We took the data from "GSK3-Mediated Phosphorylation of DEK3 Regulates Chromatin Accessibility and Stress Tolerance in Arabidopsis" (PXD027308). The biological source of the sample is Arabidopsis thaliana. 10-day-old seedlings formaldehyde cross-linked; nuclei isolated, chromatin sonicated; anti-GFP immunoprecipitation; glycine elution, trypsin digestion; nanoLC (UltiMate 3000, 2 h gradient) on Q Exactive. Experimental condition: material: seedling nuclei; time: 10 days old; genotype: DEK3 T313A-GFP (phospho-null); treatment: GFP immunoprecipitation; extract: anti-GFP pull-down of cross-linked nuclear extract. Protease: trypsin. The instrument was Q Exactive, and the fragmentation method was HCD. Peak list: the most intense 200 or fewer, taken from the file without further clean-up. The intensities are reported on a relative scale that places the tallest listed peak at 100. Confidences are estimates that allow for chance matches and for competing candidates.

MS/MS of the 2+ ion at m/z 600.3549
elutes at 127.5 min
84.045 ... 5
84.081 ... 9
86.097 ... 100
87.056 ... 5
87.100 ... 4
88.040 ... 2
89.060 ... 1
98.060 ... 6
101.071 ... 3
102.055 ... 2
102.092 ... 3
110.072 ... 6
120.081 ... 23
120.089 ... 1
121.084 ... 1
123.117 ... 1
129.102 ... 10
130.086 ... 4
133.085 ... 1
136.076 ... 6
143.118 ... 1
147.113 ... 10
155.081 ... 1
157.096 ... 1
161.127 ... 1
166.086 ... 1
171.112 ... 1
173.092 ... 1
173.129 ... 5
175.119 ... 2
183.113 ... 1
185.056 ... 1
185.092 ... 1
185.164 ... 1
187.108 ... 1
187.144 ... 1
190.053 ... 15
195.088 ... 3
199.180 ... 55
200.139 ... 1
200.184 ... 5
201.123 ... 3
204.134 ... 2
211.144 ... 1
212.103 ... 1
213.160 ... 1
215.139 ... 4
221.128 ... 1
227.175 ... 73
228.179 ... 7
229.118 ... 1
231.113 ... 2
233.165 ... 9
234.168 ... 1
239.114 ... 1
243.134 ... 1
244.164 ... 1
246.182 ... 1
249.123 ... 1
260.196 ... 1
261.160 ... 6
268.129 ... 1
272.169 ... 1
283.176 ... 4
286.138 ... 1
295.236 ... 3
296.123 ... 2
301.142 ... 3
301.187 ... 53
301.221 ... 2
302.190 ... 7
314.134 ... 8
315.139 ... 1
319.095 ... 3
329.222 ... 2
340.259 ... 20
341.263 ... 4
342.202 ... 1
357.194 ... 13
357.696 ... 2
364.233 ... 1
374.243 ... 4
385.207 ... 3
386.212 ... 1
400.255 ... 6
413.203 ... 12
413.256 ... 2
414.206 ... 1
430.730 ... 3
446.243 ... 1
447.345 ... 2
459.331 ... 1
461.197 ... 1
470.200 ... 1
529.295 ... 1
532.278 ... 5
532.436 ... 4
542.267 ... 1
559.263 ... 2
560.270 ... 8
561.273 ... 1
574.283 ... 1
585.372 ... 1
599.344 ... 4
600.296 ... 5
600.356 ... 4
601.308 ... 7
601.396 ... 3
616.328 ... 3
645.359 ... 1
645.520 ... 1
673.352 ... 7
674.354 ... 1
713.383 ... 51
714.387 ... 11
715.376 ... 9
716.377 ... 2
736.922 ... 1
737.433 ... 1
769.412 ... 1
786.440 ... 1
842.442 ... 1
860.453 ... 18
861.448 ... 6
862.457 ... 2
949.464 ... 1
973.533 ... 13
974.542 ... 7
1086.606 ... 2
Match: ILLFPSEVPGK, 99%
PTMs: none | Intensity explained: 76% | Cleavages seen: 9 of 10 | Precursor neutral mass: 1198.695 Da | Residues the ladder does not order: none
Fragment annotation: immonium L/I (86.097) | b2 (227.175) | a2 (199.180) | y3 (301.187) | y7 (713.383) | immonium F (120.081) | b3 (340.259) | y8 (860.453) | y7^2+ (357.194) | y9 (973.533) | PSEV internal (413.203) | y7 M+1 (714.387) | y1 (147.113) | y1-H2O (129.102) | immonium K-NH3 (84.081) | LF-CO internal (233.165) | PSE internal (314.134) | y9 M+1 (974.542) | y3 M+1 (302.190) | b2 M+1 (228.179) | LF internal (261.160) | y4 (400.255) | y8 M+1 (861.448) | immonium E-H2O (84.045) | a2 M+1 (200.184) | LLF internal (374.243) | y1-NH3 (130.086) | precursor^2+ (600.356) | b3 M+1 (341.263) | y3-H2O (283.176) | immonium L/I M+1 (87.100) | y8^2+ (430.730) | y6 (616.328) | EV-CO internal (201.123) | immonium E (102.055) | y7^2+ M+1 (357.696) | PSE-H2O internal (296.123) | y8 M+2 (862.457) | y2 (204.134) | immonium F M+1 (121.084) | LF-CO internal M+1 (234.168) | PSEV internal M+1 (414.206) | y8-H2O (842.442) | PS internal (185.092) | y5 (529.295) | EV internal (229.118) | PS-CO internal (157.096) | PSE internal M+1 (315.139) | y2-NH3 (187.108) | PG internal (155.081)